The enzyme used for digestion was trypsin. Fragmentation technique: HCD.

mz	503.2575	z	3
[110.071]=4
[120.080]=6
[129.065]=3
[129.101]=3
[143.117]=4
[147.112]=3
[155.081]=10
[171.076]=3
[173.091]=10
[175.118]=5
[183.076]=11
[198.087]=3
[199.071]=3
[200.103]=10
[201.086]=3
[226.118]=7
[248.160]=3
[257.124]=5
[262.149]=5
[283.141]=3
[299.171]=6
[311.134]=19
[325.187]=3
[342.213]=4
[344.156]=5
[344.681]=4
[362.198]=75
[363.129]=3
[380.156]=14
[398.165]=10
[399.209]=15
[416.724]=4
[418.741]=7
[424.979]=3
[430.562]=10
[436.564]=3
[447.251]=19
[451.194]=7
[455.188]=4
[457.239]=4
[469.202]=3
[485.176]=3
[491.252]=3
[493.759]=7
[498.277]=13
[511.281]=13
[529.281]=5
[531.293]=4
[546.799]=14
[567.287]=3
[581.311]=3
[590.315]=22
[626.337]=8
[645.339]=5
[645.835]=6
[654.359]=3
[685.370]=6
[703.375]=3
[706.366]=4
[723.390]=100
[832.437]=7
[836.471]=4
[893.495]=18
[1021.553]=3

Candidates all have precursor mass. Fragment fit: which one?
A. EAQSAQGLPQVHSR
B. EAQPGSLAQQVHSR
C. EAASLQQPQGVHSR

A; EAQSAQGLPQVHSR. Matched b and y ions by option: 16 for A, 7 for B and 5 for C.

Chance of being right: 99%
Marked peaks: H immonium at 110.071, a2 at 173.091, y1 at 175.118, b2-H2O at 183.076, internal AQ at 200.103, b2 at 201.086, internal PQ at 226.118, internal AQG at 257.124, y2 at 262.149, internal QGL at 299.171, b3-H2O at 311.134, internal PQV at 325.187, internal SAQG at 344.156, y6++ at 362.198, b4-H2O at 398.165, y3 at 399.209, y7++ at 418.741, y12+++ at 436.564, y8++ at 447.251, b5-H2O at 469.202, y4 at 498.277, y9++ at 511.281, y10++ at 546.799, y11-H2O++ at 581.311, y11++ at 590.315, y5 at 626.337, y12-H2O++ at 645.339, y12-NH3++ at 645.835, y6-NH3 at 706.366, y6 at 723.390, y7 at 836.471, y8 at 893.495, y9 at 1021.553